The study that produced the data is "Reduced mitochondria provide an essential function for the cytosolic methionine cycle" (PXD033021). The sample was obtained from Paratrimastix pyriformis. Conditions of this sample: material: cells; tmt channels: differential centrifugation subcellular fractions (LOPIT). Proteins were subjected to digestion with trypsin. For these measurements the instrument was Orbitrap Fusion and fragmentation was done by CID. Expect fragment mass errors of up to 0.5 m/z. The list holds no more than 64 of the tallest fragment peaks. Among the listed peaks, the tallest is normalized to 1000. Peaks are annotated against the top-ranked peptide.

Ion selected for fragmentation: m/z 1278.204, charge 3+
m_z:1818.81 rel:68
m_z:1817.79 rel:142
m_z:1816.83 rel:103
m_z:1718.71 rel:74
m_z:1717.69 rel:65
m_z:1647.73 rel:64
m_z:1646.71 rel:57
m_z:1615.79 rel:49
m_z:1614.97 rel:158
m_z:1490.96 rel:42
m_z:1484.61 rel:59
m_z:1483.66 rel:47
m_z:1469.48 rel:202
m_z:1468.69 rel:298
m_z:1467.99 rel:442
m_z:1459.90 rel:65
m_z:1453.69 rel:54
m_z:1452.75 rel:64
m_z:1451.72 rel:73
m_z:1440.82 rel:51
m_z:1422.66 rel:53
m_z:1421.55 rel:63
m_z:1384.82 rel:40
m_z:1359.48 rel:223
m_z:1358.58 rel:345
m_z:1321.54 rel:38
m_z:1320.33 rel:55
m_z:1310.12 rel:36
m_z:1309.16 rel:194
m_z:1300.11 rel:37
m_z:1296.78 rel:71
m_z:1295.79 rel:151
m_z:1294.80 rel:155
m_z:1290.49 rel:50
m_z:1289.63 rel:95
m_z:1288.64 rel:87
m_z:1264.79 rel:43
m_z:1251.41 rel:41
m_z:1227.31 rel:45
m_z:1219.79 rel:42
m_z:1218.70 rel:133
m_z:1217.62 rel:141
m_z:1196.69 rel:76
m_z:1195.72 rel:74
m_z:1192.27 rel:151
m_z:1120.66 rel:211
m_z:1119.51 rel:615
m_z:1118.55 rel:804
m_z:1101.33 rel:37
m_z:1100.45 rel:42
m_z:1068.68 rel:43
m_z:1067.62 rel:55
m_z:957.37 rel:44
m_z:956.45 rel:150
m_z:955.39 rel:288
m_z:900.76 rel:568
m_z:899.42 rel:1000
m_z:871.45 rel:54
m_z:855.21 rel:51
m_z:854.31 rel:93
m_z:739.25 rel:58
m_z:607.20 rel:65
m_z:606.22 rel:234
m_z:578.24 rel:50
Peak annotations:
| m/z | ion |
|---|---|
| 578.24 | a3 |
| 606.22 | b3 |
| 607.20 | b3 isotope |
| 739.25 | y6 |
| 854.31 | y7 |
| 855.21 | y7 isotope |
| 899.42 | b6 |
| 955.39 | y8 |
| 956.45 | y8 isotope |
| 1067.62 | b8 |
| 1068.68 | b8 isotope |
| 1100.45 | y9-H2O |
| 1101.33 | y9-H2O isotope |
| 1118.55 | y9 |
| 1119.51 | y9 isotope |
| 1195.72 | b9 |
| 1217.62 | y10 |
| 1218.70 | y10 isotope |
| 1288.64 | y11 |
| 1294.80 | b10 |
| 1295.79 | b10 isotope |
| 1358.58 | b22²⁺ |
| 1451.72 | y12 |
| 1452.75 | y12 isotope |
| 1467.99 | y25²⁺ |
| 1816.83 | b14 |
| 1817.79 | b14 isotope |
Possible identities:
#1 (tmt)-DC(cam)TPPVPAQVSC(cam)DC(cam)TADDYYAVYTDC(cam)DSTTR [fairly confident]
Modifications: a TMT 6/10/11-plex tag on the N-terminus, carbamidomethylation on C2, carbamidomethylation on C12, carbamidomethylation on C14 and carbamidomethylation on C26
Chemical formula: C155[13C]4H239N40[15N]O61S4
Calculated monoisotopic mass: 3831.5847 Da
Share of listed intensity explained: 61%
Bond coverage: 13 of 30
Residues the ladder does not order: D1-T3, P4-V6, P7-A8, S11-C14, T15-Y19, C26-R31